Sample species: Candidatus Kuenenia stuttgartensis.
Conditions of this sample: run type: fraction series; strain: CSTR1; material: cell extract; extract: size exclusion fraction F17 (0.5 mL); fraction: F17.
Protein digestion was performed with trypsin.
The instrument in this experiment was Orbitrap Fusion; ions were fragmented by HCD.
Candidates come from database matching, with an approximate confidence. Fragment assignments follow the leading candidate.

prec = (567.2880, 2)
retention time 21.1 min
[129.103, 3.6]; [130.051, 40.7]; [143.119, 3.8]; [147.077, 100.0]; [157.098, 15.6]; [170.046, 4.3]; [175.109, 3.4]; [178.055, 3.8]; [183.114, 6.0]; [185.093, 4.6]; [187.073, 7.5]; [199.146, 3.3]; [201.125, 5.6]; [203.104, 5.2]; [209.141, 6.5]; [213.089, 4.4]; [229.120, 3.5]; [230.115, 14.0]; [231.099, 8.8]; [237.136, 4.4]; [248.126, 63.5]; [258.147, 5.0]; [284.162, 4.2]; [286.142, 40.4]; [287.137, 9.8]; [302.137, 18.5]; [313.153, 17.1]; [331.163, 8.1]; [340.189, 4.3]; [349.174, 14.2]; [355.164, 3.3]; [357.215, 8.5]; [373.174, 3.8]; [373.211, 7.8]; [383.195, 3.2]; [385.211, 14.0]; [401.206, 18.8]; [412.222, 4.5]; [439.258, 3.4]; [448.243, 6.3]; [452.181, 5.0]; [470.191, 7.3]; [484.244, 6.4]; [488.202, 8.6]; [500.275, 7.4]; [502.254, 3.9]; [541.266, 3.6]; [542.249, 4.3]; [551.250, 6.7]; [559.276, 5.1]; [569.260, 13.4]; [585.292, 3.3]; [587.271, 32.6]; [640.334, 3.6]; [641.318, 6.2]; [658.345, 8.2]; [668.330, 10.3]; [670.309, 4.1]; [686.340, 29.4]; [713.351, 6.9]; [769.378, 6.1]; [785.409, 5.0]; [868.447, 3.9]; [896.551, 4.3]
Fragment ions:
m/z 147.077: y(1)
m/z 248.126: y(2)
m/z 130.051: y(1)-NH3
m/z 286.142: b(3)
m/z 587.271: b(6)
m/z 686.340: b(7)
m/z 401.206: internal VSDV
m/z 302.137: internal VSD
m/z 157.098: b(2)
m/z 349.174: y(3)
m/z 230.115: y(2)-H2O
m/z 385.211: b(4)
m/z 569.260: b(6)-H2O
m/z 668.330: b(7)-H2O
m/z 231.099: y(2)-NH3
m/z 357.215: a(4)
m/z 658.345: a(7)
m/z 331.163: y(3)-H2O
m/z 187.073: internal GE
m/z 448.243: y(4)
m/z 183.114: internal VT-H2O
m/z 201.125: internal VT
m/z 203.104: internal TT
m/z 559.276: a(6)
m/z 258.147: a(3)
m/z 785.409: b(8)
m/z 185.093: internal TT-H2O
m/z 868.447: b(9)-H2O
m/z 373.174: internal GEVS
m/z 129.103: a(2)
m/z 229.120: internal EV
m/z 175.109: internal TT-CO
m/z 199.146: internal VV
Call: VGEVSDVVTTQ [99%]
Monoisotopic mass: 1132.5612 Da; Precursor mass error: +0.2 ppm; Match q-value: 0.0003; Protein match: peptidylprolyl isomerase (surA, Q1PW67); Residues: 272-282; Organism: Kuenenia stuttgartiensis; Termini: one end was not made by the enzyme; Stretches of unproven order: V1-G2, S5-D6